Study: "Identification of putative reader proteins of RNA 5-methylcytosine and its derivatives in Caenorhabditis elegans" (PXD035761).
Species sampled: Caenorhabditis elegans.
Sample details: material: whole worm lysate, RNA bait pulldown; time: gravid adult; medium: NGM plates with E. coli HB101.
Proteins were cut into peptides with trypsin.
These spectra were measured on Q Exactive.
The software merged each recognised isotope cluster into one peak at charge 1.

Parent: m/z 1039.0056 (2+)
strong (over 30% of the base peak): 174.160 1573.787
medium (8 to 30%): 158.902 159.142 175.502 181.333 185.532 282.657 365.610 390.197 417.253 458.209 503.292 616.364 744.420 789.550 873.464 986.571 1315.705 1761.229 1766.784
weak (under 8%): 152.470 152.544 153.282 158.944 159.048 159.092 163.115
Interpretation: MGDTVEESELIEGALIDQK (90%)
PTMs: none | Precursor error: +1.6 ppm | Cleavages seen: 6 of 18 | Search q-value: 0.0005 | Protein: T-complex protein 1 subunit delta (cct-4, P47208) | Organism: Caenorhabditis elegans | Neutral mass: 2075.997 Da | Order not shown by the fragments: M1-V5, S8-I11, G13-A14, D17-K19
Peaks accounted for:
| m/z | ion |
|---|---|
| 390.197 | y3 +DQK |
| 616.364 | y5 +LI |
| 744.420 | y7 +GA |
| 873.464 | y8 +E |
| 1315.705 | y12 |
| 1573.787 | y14 +EE |